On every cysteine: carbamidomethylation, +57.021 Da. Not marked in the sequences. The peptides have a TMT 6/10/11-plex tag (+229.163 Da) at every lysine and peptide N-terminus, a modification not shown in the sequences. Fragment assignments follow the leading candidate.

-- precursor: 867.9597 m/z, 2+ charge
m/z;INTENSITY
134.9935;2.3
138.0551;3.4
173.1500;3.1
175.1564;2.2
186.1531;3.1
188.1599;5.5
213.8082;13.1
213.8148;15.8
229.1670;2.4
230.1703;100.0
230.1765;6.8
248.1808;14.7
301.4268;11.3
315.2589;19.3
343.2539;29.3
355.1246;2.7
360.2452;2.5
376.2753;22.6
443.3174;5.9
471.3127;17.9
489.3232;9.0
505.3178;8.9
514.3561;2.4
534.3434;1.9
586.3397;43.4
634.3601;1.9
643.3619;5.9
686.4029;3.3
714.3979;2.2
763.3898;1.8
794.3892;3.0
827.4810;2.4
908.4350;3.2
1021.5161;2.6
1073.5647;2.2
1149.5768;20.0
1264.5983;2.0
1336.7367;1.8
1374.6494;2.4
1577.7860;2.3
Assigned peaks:
230.1703  intact tag
315.2589  a1
343.2539  b1
376.2753  y1
443.3174  a2
471.3127  b2
505.3178  y2
586.3397  b3
634.3601  y3
643.3619  b4
686.4029  a5
714.3979  b5
794.3892  y4
827.4810  b6
908.4350  y5
1021.5161  y6
1149.5768  y8
1264.5983  y9
1374.6494  y10-H2O
Call: IQN[Deamidated]GALNCEEK - secure
Explained intensity: 73%
Bond coverage: 10 of 10
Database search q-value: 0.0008
Source protein: Microtubule-actin cross-linking factor 1, isoforms 1/2/3/4 (Macf1, Q9QXZ0)
Organism: Mus musculus
Observed mass: 1733.905 Da

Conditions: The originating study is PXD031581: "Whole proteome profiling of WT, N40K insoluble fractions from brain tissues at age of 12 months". Taxon: Mus musculus. Sample details: run type: fraction series; material: hippocampus; time: 12 months of age; extract: RIPA-insoluble fraction (8 M urea, 2% SDS); tmt mix: wild type and N40K transgenic; fraction: 32. The protease here was trypsin. Which instrument and fragmentation? Q Exactive HF and HCD.